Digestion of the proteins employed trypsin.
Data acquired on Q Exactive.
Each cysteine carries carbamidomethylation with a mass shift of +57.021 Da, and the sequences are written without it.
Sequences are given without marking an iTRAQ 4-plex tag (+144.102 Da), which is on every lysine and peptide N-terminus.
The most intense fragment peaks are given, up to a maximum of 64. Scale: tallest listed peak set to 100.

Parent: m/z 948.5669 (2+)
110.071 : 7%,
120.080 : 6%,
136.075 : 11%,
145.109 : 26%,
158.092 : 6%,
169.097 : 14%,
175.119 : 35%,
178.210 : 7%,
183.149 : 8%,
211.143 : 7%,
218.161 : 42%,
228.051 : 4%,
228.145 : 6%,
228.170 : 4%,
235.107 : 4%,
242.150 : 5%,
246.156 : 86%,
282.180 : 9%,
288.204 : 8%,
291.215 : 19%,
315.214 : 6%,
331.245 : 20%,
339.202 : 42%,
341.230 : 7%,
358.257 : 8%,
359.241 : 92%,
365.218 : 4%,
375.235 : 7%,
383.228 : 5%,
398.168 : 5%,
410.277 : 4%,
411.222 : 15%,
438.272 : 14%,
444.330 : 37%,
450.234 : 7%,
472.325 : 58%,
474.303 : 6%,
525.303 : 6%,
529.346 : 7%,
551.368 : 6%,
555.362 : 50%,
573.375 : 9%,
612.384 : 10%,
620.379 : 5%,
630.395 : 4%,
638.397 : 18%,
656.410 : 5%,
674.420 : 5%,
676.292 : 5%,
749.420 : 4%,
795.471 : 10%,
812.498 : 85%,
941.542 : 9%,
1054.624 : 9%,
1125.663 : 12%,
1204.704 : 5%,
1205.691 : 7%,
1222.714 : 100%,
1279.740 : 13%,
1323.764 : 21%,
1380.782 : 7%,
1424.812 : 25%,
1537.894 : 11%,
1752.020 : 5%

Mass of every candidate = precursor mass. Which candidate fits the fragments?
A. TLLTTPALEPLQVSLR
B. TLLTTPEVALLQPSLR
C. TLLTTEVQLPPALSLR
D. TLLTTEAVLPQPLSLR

Answer: A, TLLTTPALEPLQVSLR.

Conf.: very strong, 99%
Peak assignments:
145.109  cleaved tag
158.092  y1-NH3
169.097  PA internal
175.119  y1
183.149  PL-CO internal
211.143  PL internal
218.161  a1
242.150  LQ internal
246.156  b1
282.180  PAL internal
288.204  y2
331.245  a2
339.202  PLQ internal
341.230  b2-H2O
359.241  b2
375.235  y3
383.228  TPAL internal
411.222  PALE internal
438.272  PLQV internal
444.330  a3
472.325  b3
474.303  y4
525.303  PLQVS internal
555.362  b4-H2O
573.375  b4
656.410  b5-H2O
674.420  b5
795.471  y7-NH3
812.498  y7
941.542  y8
1054.624  y9
1125.663  y10
1204.704  y11-H2O
1205.691  y11-NH3
1222.714  y11
1323.764  y12
1424.812  y13
1537.894  y14